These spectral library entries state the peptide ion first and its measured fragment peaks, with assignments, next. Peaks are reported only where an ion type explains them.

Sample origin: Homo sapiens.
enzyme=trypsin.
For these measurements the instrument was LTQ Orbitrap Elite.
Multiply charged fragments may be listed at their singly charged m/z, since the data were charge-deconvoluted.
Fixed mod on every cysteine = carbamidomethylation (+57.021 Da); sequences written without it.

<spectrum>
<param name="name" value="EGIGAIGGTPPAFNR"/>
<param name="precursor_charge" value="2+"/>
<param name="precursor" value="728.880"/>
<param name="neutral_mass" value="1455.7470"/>
<mz>171.113 187.072 242.151 282.144 299.172 339.166 400.219 410.203 428.213 523.288 541.296 580.305 701.373 719.876 738.379 802.421 859.442 898.456 916.463 1029.546 1100.585 1157.607</mz>
<intensity>4 6 3 5 4 16 13 21 17 5 6 3 62 4 5 7 21 8 100 37 8 15</intensity>
<assignment>"int GI" "b2+" "int IGA" "b3-H2O+" "int GIGA" "b4-H2O+" "a5+" "b5-H2O+" "b5+" "b6-H2O+" "b6+" "b7-H2O+" "y6+" "p-H2O++" "b9-H2O+" "y7+" "y8+" "y9-H2O+" "y9+" "y10+" "y11+" "y12+"</assignment>
</spectrum>
ID confidence: 99%

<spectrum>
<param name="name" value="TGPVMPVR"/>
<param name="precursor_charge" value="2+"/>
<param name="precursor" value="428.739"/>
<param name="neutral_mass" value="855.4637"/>
<mz>131.082 159.077 175.119 254.150 328.167 371.239 378.218 502.281 601.350 698.402 755.421</mz>
<intensity>12 12 11 6 4 47 5 90 38 100 6</intensity>
<assignment>"a2+" "b2+" "y1+" "int GPV" "int PVM" "y3+" "y7++" "y4+" "y5+" "y6+" "y7+"</assignment>
</spectrum>
ID confidence: 99%

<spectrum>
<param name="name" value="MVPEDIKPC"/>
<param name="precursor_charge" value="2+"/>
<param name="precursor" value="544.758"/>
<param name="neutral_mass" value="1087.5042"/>
<mz>197.128 199.109 203.121 227.102 231.117 276.100 342.130 404.193 455.215 517.282 583.311 632.307 761.350 858.403</mz>
<intensity>2 9 24 9 4 11 8 4 6 5 6 11 10 100</intensity>
<assignment>"int VP" "int PE-CO" "a2+" "int PE" "b2+" "y2+" "int PED" "y3+" "int PEDI" "y4+" "int PEDIK" "y5+" "y6+" "y7+"</assignment>
</spectrum>
ID confidence: 99%

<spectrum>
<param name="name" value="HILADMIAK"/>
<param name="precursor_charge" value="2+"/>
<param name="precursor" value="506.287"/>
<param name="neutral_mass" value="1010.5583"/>
<mz>110.071 129.103 130.087 147.114 218.149 223.156 251.151 550.296 681.343 761.419</mz>
<intensity>100 47 34 28 39 93 71 30 39 64</intensity>
<assignment>"imm. H" "y1-H2O+" "y1-NH3+" "y1+" "y2+" "a2+" "b2+" "b5+" "b6+" "y7+"</assignment>
</spectrum>
ID confidence: 99%